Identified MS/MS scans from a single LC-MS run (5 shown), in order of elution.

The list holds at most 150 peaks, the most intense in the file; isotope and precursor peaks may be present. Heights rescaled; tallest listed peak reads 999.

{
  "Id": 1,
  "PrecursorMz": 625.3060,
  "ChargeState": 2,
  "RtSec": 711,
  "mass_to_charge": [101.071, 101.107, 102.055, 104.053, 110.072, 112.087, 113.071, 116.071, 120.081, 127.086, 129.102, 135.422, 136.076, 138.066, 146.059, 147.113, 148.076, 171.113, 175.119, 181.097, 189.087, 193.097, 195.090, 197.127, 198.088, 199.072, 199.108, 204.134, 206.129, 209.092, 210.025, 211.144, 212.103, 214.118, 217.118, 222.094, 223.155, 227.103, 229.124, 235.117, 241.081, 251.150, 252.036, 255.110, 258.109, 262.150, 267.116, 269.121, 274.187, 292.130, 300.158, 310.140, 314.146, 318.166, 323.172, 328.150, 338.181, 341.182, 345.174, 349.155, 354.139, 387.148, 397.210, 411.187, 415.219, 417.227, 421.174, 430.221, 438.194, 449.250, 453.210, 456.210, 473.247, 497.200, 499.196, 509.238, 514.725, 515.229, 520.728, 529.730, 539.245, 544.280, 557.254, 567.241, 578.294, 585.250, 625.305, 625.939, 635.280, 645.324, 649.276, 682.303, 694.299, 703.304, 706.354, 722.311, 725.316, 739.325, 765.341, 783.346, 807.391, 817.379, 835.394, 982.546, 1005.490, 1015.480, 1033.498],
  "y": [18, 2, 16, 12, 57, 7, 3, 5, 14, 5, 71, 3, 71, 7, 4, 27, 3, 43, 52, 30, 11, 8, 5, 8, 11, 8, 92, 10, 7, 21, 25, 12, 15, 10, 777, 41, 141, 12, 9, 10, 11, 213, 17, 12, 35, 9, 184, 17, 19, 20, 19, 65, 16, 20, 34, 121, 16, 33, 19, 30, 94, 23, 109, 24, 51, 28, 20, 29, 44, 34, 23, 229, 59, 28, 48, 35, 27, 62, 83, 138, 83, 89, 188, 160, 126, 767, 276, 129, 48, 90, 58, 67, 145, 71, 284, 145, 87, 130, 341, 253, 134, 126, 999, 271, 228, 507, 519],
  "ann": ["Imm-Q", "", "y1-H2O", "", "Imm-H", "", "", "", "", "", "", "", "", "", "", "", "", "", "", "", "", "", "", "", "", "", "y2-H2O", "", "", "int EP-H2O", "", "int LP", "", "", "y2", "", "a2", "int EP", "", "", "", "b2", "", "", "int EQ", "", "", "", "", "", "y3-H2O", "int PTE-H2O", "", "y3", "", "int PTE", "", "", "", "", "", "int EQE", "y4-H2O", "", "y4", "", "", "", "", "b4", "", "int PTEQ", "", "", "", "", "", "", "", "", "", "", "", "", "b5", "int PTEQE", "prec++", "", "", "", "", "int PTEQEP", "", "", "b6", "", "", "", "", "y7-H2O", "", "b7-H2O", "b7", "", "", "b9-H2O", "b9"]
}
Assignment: HLPTEQEPTPT (confidence 99%)

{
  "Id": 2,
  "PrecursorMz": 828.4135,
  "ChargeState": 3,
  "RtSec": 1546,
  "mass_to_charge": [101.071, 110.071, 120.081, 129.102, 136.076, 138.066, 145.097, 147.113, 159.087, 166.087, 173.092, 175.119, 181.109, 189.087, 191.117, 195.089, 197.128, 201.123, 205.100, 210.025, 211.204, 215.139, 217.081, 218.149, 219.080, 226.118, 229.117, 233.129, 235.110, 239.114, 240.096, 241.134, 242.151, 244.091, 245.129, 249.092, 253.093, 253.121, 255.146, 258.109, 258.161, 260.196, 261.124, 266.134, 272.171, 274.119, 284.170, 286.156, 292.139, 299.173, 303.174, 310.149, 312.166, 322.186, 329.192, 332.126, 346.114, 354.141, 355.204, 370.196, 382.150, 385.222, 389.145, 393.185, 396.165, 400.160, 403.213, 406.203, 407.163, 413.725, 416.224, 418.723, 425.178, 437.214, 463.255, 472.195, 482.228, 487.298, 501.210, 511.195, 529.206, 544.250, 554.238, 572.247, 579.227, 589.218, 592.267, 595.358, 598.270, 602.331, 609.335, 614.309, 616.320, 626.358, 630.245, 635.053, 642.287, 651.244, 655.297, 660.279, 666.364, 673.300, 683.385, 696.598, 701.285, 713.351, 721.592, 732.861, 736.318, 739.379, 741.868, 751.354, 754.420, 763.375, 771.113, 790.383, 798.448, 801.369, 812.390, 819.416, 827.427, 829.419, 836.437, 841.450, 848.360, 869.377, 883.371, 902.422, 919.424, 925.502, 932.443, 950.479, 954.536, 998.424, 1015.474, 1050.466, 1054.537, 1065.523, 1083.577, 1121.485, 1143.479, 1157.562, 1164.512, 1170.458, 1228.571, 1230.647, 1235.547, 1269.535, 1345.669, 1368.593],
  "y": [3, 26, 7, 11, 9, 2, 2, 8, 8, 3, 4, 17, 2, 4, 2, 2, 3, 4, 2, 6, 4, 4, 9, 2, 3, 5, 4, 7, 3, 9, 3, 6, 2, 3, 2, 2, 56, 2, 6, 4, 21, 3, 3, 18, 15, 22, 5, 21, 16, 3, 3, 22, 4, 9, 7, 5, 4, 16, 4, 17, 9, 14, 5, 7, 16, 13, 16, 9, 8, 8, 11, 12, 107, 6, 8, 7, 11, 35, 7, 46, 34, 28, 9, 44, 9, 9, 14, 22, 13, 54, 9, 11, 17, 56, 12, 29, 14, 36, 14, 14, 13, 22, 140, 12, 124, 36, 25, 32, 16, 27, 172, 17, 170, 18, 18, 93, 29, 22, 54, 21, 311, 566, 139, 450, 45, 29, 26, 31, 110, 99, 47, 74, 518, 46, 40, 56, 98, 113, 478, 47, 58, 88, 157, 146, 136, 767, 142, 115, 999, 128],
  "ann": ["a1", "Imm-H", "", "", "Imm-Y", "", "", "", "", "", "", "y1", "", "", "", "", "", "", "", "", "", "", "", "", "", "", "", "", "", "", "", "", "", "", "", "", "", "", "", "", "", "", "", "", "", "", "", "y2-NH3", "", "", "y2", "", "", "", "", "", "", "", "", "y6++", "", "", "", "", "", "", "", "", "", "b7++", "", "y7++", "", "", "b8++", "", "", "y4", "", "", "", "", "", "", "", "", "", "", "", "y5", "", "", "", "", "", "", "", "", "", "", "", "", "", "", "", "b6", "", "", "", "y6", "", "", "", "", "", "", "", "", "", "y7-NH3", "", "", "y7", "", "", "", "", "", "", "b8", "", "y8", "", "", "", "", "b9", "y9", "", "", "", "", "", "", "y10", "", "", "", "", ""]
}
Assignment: QREELGLVEQAYDNPHDALQR as its M+2 isotope (confidence 90%)

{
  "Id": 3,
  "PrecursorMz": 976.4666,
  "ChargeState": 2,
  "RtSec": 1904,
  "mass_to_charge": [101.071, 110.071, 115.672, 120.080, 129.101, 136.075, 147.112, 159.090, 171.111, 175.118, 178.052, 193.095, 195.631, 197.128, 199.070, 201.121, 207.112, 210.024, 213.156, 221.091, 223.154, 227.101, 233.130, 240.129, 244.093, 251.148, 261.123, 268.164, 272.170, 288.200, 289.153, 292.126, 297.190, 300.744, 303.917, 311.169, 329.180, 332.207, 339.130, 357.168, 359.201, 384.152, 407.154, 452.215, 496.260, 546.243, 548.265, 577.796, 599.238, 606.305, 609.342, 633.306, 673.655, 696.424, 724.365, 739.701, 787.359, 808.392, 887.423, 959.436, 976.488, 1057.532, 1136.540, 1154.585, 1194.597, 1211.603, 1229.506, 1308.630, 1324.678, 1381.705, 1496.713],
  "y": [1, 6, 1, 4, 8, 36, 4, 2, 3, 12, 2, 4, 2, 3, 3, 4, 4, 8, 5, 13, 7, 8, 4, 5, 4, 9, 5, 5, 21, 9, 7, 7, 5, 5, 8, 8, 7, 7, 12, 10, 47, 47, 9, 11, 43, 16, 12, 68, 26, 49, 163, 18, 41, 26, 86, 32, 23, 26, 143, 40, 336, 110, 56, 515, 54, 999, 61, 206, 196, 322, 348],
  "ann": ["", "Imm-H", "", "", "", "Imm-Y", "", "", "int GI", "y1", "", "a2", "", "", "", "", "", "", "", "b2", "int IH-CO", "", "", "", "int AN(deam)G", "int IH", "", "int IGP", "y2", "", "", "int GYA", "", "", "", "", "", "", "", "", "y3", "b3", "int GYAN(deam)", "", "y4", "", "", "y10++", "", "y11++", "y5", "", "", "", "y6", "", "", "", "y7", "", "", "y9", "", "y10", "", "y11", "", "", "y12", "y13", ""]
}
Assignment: YGYAN(deam)GIGPGLYDIHSPR as its M+1 isotope (confidence 90%)

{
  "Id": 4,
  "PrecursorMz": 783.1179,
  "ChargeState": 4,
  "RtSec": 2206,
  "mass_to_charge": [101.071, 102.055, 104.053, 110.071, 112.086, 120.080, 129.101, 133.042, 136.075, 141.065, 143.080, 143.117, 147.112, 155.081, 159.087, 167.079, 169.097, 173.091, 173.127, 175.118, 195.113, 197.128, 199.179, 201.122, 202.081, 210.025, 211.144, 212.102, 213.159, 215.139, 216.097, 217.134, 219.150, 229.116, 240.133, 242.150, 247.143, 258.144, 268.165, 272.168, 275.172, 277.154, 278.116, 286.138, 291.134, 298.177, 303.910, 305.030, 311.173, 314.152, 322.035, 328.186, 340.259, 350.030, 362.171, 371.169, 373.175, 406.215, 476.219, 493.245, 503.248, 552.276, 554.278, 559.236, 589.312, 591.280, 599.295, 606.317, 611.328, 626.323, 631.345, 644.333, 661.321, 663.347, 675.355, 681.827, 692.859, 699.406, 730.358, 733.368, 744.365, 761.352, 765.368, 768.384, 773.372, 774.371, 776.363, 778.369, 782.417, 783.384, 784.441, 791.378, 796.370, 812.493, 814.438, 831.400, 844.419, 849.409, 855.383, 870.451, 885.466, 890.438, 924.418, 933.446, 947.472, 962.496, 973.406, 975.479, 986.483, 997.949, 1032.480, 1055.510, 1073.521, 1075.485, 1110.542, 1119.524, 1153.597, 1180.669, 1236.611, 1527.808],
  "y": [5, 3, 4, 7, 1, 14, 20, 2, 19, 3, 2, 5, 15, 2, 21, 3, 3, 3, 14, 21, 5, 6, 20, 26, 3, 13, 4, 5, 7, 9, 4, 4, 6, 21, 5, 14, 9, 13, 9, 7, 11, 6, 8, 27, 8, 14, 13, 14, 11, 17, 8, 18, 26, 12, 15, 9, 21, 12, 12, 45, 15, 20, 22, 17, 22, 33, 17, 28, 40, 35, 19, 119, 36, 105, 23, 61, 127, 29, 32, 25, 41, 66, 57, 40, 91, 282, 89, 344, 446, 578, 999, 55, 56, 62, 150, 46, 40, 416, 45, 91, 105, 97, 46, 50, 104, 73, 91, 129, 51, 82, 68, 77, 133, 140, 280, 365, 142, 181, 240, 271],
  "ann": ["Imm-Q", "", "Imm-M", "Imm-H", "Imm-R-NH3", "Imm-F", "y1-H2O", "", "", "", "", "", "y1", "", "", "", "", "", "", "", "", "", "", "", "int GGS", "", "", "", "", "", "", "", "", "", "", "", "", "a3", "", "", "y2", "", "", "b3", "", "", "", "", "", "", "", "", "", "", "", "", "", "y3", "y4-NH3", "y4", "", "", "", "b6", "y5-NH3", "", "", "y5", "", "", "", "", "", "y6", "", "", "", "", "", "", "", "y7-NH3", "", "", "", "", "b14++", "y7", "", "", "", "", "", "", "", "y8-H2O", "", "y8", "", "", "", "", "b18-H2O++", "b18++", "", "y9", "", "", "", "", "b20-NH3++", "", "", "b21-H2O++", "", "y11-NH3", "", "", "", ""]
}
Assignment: ADVASDPHGDRFPWIGGSQSSLAN(deam)GLSMQK (confidence 90%)

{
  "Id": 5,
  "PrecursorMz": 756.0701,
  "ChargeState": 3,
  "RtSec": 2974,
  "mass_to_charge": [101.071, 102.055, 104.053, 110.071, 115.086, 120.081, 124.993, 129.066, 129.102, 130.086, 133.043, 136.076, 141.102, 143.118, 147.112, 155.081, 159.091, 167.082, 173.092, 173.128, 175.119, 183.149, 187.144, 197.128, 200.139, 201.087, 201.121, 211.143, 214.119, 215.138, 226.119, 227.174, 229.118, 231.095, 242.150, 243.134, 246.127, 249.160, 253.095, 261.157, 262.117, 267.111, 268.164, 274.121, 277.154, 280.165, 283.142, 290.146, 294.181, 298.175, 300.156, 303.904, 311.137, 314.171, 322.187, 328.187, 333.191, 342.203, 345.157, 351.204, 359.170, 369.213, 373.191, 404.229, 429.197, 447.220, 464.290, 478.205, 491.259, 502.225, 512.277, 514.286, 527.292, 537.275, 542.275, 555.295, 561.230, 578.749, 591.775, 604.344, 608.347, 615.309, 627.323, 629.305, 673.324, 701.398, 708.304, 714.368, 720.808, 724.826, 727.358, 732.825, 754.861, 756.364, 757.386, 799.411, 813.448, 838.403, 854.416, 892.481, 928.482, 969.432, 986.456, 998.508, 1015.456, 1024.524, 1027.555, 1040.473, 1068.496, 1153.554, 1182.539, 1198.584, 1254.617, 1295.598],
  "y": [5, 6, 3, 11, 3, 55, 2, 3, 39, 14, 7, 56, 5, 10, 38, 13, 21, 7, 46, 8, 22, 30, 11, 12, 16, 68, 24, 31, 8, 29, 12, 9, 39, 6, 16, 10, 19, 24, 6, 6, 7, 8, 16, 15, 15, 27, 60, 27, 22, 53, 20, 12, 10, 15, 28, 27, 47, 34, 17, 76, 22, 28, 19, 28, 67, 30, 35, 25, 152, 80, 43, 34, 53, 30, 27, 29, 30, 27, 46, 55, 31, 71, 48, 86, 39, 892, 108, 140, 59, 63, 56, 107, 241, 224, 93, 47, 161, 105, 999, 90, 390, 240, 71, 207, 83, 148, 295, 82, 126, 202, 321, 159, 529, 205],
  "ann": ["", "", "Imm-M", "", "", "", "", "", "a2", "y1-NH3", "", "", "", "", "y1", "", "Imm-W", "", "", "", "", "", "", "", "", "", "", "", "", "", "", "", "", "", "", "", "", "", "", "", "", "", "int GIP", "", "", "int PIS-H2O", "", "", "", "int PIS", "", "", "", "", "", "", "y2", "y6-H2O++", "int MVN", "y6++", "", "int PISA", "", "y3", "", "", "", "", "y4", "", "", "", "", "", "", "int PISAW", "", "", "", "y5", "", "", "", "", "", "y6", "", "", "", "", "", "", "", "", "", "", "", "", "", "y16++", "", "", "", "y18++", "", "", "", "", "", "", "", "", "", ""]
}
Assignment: VGIPDGPLKDDMVNIPISAWK as its M+1 isotope (confidence 90%)

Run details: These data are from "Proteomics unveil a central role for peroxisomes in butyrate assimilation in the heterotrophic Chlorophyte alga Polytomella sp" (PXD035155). Origin (species): Polytomella sp. SAG 198.80. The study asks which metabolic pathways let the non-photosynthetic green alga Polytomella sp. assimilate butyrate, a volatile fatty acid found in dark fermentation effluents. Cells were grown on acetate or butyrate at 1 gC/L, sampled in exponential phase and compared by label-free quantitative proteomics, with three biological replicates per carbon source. Recorded for this sample: strain: SAG 198.80; material: cells; medium: HAP medium with acetate (1 gC/L); time: exponential growth phase. The sample was digested using trypsin. Instrument for these spectra: Q Exactive HF.